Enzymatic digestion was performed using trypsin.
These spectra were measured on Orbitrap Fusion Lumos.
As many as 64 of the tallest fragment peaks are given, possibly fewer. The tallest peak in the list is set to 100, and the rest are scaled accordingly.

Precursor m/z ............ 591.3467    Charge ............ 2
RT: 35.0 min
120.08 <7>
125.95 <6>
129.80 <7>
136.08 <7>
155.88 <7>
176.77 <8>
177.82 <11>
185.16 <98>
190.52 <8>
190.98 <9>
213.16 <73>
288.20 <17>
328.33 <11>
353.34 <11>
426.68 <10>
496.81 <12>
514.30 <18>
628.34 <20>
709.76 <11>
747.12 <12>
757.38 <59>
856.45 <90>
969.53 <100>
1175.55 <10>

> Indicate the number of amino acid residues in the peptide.
Number of residues: 10.

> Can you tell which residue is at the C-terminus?
R = arginine.

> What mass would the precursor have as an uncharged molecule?
1180.679 Da, calculated as (m/z − 1.00728) × 2.

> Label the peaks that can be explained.
288.20 = y2 +IR, 514.30 = y4 +PE, 628.34 = y5 +N, 757.38 = y6 +E, 856.45 = y7 +V, 969.53 = y8 +I, 213.16 = b2 +VI, 185.16 = a2

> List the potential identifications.
VIIVENPEIR, probability 99%

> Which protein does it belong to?
Nitroreductase (Fjoh_4887, A5FA80), residues 49 to 58.